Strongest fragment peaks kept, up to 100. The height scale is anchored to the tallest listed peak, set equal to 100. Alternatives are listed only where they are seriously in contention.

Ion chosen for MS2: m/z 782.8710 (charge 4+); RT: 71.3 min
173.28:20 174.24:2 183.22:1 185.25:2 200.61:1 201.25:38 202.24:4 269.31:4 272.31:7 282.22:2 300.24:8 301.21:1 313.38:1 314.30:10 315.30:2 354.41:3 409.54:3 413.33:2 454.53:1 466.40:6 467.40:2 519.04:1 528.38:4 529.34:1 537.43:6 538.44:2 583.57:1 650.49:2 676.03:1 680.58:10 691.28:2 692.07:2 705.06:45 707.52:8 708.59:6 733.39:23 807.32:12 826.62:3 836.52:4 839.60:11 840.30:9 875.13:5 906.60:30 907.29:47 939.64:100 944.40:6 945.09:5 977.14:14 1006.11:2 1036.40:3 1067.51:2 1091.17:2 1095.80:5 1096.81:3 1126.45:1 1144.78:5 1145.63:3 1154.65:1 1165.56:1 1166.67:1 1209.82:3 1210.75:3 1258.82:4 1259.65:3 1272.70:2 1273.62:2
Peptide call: SLLPSDPMPSKNIS[Phospho]LSSEEEAEGLAGHPR - tentative / SLLPSDPMPSKNISLS[Phospho]SEEEAEGLAGHPR - doubtful / SLLPSDPMPSKNISLSS[Phospho]EEEAEGLAGHPR - doubtful / SLLPSDPMPS[Phospho]KNISLSSEEEAEGLAGHPR - doubtful
Source protein: Rab-like protein 6 (Rabl6, Q5U3K5)
Position in protein: 467-495
Organism: Mus musculus
Fragment annotation, assuming the first:
ion	m/z
y2	272.31
y4	466.40
y5	537.43
y5^2+	269.31
y6	650.49
y7	707.52
y7^2+	354.41
y8	836.52
y21^2+	1144.78
y22^3+	807.32
y23^2+	1258.82
y23^3+	839.60
y27^3+	977.14
b2	201.25
b3	314.30
y21-98^2+	1095.80
y23-98^2+	1209.82
a2	173.28
y26-98^3+ or y25^3+	906.60
y4 M+1	467.40
y5 M+1	538.44

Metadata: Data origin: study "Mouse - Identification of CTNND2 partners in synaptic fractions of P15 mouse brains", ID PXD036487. The sample derives from Mus musculus. Sample conditions: strain: Swiss; material: brain synaptic membrane fraction; time: postnatal day 15. Digest: trypsin. Instrument: Orbitrap Fusion; fragmentation: HCD. Fragment m/z values are accurate only to about 0.5.